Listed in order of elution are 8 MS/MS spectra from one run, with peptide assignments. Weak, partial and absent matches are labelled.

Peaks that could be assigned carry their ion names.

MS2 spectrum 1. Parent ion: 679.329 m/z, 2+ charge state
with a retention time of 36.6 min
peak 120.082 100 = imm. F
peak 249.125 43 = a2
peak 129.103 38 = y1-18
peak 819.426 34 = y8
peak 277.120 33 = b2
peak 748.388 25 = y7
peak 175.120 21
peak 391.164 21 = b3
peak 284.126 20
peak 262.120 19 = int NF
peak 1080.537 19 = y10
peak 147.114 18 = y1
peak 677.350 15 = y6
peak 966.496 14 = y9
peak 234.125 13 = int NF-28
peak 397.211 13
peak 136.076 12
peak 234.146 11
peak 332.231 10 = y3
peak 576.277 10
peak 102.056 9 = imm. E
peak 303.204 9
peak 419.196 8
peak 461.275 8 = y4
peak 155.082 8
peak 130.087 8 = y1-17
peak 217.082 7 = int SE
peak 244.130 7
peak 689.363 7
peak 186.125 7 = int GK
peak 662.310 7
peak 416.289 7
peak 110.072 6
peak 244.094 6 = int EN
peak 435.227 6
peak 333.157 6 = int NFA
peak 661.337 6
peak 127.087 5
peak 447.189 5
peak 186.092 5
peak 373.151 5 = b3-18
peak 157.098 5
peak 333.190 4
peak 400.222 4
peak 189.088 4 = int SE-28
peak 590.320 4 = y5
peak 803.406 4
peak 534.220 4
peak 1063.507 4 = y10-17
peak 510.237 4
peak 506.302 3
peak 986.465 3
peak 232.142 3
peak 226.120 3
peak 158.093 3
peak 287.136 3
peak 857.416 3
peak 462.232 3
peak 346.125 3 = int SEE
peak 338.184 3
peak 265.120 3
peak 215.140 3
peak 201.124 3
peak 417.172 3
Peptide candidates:
* FENFAASEEGKK at M+1 (99%)
Protein: Phospholipase (PLD1, A0A1D8PF62) | Residues: 1150-1161

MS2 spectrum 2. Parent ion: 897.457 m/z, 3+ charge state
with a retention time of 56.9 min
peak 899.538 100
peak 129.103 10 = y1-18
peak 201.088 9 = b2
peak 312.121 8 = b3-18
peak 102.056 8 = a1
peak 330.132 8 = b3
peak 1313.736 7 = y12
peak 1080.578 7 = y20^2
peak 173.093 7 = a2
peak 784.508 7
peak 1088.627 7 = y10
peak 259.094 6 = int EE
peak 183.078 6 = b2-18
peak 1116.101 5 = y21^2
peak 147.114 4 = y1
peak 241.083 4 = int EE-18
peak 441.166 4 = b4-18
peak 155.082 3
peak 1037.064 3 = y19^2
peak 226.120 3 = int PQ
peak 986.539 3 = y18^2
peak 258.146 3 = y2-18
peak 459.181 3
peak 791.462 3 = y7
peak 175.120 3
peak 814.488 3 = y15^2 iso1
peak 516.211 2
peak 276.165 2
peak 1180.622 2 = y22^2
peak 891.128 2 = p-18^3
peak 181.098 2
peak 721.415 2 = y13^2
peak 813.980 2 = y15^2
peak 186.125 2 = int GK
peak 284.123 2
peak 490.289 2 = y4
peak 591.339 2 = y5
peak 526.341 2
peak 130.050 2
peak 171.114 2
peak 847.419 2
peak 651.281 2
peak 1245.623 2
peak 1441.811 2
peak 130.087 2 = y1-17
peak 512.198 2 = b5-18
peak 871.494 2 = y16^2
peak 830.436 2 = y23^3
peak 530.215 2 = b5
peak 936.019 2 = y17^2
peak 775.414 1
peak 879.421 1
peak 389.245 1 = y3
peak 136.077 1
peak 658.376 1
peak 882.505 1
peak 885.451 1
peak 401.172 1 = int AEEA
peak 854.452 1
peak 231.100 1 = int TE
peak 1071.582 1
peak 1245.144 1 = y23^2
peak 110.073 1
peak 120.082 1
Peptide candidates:
* EAEEASTTEDGKKPQPTVSLTTLEK at M+1 (99%)
Protein: Mitochondrial thiamine pyrophosphate carrier 1 (CAALFM_C304630WA, Q5ANI2) | Residues: 41-65

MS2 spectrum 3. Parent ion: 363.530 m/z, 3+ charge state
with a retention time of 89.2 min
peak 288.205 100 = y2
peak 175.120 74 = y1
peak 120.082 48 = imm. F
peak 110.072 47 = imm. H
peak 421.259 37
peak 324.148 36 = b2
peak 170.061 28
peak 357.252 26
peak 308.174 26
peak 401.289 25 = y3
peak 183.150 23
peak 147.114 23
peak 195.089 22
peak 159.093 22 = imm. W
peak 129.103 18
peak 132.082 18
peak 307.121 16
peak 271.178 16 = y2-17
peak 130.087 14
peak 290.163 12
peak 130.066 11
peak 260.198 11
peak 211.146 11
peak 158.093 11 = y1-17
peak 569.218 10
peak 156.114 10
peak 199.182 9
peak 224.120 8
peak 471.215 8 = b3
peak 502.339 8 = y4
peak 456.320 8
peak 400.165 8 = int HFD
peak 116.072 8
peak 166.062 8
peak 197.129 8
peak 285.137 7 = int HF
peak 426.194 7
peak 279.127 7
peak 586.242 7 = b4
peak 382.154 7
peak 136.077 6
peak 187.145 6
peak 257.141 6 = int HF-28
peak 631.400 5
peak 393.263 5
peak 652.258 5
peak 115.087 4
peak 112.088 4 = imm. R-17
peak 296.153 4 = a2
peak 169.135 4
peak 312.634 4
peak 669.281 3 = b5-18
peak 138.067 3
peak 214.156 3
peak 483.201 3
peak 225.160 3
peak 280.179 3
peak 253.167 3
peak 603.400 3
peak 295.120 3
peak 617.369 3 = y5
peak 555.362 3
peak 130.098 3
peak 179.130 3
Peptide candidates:
* WHFDTLIR at M+1 (99%)
Protein: AP-1 complex subunit gamma (APL4, A0A1D8PSB0) | Residues: 420-427

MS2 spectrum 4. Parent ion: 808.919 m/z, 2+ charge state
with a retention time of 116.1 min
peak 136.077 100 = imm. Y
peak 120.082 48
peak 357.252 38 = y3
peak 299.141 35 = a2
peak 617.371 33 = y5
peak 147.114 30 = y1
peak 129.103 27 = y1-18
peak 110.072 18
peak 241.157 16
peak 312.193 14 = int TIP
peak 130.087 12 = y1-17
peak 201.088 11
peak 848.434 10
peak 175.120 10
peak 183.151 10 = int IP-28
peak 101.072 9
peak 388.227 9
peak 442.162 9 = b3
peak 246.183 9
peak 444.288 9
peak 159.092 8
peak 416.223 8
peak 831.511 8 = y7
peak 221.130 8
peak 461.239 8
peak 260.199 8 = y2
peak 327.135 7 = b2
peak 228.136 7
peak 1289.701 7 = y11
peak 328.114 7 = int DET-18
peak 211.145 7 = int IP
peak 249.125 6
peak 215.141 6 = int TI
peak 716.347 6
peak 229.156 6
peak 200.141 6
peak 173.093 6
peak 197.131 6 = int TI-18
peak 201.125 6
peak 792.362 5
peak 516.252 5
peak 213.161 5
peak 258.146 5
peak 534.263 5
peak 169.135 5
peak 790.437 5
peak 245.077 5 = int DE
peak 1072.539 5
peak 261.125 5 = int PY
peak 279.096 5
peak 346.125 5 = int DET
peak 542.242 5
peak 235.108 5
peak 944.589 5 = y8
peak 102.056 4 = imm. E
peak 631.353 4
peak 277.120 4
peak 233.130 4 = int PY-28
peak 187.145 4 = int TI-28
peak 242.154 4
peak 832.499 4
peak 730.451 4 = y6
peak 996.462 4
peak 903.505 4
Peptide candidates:
* YYDETITIPYPLK at M+1 (99%)
Protein: Squalene epoxidase ERG1 (ERG1, Q92206) | Residues: 81-93

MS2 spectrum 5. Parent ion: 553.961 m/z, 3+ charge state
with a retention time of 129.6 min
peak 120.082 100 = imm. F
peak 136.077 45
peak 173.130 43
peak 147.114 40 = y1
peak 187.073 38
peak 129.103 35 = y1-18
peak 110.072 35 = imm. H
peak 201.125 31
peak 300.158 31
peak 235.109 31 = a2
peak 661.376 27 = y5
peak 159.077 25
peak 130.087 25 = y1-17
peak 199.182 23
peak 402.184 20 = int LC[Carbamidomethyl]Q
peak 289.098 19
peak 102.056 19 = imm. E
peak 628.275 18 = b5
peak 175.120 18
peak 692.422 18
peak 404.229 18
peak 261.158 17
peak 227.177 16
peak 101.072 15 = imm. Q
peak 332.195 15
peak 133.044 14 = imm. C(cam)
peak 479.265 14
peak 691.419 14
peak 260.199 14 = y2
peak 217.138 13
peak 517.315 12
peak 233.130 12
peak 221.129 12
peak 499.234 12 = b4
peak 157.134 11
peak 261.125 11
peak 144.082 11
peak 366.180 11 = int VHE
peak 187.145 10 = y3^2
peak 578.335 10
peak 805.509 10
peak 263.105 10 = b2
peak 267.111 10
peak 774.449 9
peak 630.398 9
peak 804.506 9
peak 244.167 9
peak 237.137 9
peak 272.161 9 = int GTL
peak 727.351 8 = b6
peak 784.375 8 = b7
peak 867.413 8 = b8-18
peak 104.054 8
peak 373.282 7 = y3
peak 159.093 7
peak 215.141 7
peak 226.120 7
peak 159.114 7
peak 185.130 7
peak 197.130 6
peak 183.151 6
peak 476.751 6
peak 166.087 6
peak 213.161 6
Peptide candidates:
* DFVHEVGTLC[Carbamidomethyl]QIIK at M+1 (99%)
Protein: Lon protease homolog, mitochondrial (PIM1, Q5A6N1) | Residues: 248-261

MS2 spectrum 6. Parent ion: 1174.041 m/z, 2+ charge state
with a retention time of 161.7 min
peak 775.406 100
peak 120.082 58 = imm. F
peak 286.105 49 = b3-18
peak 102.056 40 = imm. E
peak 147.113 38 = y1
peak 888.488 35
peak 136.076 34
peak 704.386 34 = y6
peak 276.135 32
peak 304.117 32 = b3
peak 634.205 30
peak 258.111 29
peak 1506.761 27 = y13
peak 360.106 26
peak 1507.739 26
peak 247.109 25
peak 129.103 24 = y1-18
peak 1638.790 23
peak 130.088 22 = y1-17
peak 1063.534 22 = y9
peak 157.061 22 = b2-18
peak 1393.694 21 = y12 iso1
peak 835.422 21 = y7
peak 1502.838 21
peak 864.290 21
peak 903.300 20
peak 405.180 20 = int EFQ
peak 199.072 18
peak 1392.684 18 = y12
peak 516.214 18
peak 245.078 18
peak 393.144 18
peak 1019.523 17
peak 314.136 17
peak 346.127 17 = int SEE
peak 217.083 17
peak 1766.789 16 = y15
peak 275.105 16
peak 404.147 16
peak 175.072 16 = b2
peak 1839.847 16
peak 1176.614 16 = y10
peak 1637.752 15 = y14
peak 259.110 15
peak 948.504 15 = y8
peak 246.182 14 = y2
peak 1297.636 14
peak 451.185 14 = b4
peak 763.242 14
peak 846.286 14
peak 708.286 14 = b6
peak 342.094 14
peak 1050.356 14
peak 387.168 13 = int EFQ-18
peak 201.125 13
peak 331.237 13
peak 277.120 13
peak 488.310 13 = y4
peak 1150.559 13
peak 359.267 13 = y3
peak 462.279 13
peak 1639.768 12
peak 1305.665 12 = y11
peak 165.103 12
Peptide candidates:
* SSEFQEMNSELDLMSEELVK at M+2 (90%)
* SSEFQEMN[Deamidated]SELDLMSEELVK at M+1 (5%)

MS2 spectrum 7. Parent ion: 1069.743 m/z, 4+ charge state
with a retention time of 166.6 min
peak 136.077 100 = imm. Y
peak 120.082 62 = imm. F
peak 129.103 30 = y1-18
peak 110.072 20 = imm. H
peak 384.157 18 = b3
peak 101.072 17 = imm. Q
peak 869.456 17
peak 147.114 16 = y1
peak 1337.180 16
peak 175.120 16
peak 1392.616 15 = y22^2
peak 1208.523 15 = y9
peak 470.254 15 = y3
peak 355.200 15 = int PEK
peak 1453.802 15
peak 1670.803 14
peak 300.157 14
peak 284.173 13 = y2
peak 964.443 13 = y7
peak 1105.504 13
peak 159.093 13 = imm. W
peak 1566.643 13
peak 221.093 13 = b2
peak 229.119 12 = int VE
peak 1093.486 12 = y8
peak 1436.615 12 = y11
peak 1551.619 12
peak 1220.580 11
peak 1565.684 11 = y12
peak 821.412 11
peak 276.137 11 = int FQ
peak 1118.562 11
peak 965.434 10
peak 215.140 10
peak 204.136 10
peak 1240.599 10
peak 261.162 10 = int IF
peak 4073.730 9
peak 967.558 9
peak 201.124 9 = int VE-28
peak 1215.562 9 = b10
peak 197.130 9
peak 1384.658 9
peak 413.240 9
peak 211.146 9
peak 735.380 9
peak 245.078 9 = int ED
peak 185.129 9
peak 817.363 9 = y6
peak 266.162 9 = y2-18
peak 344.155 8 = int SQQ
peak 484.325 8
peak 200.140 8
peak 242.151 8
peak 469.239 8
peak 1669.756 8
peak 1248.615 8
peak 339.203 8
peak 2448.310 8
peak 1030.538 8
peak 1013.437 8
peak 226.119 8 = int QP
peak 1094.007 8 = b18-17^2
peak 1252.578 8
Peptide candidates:
* YGYFSQQVEIFQPEKPFDYN[Deamidated]NIEDIDEFMDTWHK at M+2 (35%)
* YGYFSQQVEIFQPEKPFDYNN[Deamidated]IEDIDEFMDTWHK at M+2 (35%)
* YGYFSQQVEIFQPEKPFDYNNIEDIDEFMDTWHK at M+3 (15%)
Protein: Protein arginine methyltransferase NDUFAF7 (CAALFM_C109570WA, Q5APE5) | Residues: 105-138

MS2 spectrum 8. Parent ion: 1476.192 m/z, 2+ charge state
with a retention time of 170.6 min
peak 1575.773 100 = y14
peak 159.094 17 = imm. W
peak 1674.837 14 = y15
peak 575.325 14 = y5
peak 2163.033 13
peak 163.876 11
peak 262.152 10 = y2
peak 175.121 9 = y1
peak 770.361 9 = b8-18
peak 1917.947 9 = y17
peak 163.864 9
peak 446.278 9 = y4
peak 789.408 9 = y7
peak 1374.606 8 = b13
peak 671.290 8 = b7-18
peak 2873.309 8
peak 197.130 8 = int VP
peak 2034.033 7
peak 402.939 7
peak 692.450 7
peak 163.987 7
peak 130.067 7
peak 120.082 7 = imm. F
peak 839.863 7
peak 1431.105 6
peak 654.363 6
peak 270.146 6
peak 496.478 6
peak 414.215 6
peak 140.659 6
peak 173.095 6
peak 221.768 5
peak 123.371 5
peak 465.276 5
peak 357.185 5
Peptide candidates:
* GSSWEAAVEDGWVPGENLFEVDEAISR at M+2 (90%)
Protein: Ketol-acid reductoisomerase, mitochondrial (ILV5, A0A1D8PPG7) | Residues: 116-142

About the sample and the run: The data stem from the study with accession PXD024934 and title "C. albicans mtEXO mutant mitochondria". The sample was obtained from Candida albicans. Experimental condition: material: isolated mitochondria; extract: FASP trypsin digest. Proteolysis: trypsin. The fragmentation method was HCD, and the measurements were made on LTQ Orbitrap Elite.